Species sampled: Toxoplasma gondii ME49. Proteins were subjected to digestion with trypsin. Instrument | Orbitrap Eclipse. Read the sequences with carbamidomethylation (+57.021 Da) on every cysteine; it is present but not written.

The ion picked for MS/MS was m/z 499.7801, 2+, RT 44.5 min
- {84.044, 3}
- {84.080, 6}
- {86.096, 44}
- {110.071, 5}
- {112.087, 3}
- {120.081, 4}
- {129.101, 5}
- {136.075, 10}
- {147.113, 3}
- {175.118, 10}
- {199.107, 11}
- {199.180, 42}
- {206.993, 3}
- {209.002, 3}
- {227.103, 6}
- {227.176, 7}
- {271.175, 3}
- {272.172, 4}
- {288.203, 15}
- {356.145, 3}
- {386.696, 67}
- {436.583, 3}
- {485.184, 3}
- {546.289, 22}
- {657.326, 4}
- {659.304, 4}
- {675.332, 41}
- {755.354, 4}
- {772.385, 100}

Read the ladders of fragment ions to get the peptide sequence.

The precursor has m/z 499.7801 and charge 2+, which gives a neutral mass of 997.546 Da.

Reading from the C-terminal end, the y series starts at water plus a proton (19.018):
y1 175.118: +156.100 = R
y2 288.203: +113.085 = L/I
y4 546.289: +258.086 = tentatively E + E
y5 675.332: +129.043 = E
y6 772.385: +97.053 = P
MH+ minus the last y ion: 226.17 = tentatively L/I + L/I

Together the steps give <226.17>PE<258.086>LR, with each open stretch written as its mass. L is written for L/I.

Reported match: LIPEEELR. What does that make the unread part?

226.17: LI, 226.168 by calculation
258.086: EE, 258.085 by calculation
Calculated mass 997.544 Da; observed 997.546 Da.

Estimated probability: 99%
Peaks accounted for:
84.04	immonium E-H2O
86.10	immonium L/I
112.09	immonium R-NH3
175.12	y1
199.11	internal PE-CO
199.18	a2
227.10	internal PE
227.18	b2
271.18	y2-NH3
288.20	y2
356.15	internal PEE
386.70	y6++
546.29	y4
657.33	y5-H2O
675.33	y5
755.35	y6-NH3
772.39	y6